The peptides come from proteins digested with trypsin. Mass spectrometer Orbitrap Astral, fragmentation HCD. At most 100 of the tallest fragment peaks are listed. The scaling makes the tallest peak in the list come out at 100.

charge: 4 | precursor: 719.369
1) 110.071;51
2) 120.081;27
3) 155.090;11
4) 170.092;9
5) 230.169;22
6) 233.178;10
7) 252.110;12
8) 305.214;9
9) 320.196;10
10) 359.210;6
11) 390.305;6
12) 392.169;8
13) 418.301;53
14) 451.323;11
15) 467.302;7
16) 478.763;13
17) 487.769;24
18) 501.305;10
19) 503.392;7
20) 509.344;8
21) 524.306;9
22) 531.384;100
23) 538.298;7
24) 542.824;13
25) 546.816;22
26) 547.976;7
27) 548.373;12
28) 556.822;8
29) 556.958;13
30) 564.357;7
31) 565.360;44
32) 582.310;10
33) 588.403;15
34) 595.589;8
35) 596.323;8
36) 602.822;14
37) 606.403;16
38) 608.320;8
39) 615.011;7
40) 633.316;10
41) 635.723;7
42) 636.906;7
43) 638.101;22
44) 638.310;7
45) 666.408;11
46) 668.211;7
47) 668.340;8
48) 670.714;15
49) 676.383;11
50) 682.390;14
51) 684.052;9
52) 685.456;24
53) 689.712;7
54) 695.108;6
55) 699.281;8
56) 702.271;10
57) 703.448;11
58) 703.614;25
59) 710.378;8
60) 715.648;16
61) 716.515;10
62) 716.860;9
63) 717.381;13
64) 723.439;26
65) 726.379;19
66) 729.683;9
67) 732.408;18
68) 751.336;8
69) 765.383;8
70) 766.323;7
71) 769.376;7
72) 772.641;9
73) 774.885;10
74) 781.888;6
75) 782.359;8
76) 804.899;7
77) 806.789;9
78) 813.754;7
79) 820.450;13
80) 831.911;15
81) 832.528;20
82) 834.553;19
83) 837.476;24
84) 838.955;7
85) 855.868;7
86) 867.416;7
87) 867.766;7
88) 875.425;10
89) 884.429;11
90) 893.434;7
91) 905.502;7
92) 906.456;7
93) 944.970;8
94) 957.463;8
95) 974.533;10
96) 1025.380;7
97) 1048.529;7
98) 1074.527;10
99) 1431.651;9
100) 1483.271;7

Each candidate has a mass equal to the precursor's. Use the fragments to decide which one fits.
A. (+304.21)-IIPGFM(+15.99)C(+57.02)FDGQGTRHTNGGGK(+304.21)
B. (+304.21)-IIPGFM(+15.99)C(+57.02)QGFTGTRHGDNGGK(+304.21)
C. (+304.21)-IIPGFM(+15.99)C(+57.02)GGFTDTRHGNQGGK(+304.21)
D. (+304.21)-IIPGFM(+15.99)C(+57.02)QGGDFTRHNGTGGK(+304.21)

Which one? D, (+304.21)-IIPGFM(+15.99)C(+57.02)QGGDFTRHNGTGGK(+304.21). The b and y ion matches total 9 for A, 6 for B, 6 for C and 11 for D.

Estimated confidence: 0.99
Fragment annotation: y1+ = 451.32, y3+ = 565.36, y4+ = 666.41, y5+ = 723.44, y6+ = 837.48, y7+ = 974.53, y7++ = 487.77, b1+ = 418.30, b2+ = 531.38, b4+ = 685.46, b5+ = 832.53, y6-NH3+ = 820.45, y7-H2O++ = 478.76, y8-H2O++ = 556.82, a1+ = 390.31, a2+ = 503.39, imm. H = 110.07, imm. F = 120.08, whole tag = 305.21